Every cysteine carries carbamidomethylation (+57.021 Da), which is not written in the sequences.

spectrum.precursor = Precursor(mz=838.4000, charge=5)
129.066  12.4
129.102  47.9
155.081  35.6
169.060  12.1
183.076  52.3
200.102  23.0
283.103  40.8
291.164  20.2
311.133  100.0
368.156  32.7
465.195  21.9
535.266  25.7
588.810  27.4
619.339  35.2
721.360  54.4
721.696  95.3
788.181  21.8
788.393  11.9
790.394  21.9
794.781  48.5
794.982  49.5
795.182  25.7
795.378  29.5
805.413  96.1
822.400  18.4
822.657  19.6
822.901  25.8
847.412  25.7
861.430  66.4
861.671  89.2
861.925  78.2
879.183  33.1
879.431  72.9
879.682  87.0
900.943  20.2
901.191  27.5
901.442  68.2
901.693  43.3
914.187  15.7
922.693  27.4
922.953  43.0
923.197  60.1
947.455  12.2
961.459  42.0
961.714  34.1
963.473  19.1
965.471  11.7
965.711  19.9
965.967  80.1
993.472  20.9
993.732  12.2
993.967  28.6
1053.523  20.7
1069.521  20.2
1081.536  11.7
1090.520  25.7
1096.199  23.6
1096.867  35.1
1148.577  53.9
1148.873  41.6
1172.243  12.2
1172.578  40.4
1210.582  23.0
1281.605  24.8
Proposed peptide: EAQGNSSAGVEAAEQRPVEDGERGMKPTEGWKWTLNSGK picked at isotope +1
How sure: toss-up, 50%
Observed mass: 4186.964 Da (M+1 peak)
Assigned peaks: 129.102 y1-H2O, 183.076 b2-H2O, 291.164 y3, 311.133 b3-H2O, 368.156 b4-H2O, 588.810 y10++, 619.339 y6, 721.360 y19+++, 721.696 y19+++ 13C, 788.393 y7-NH3, 805.413 y7, 901.442 y16-H2O++, 961.459 b28+++, 1081.536 y19++, 1096.199 y29+++

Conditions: Material from Homo sapiens was analysed. Proteins were proteolysed with trypsin. MS/MS fragmentation: HCD.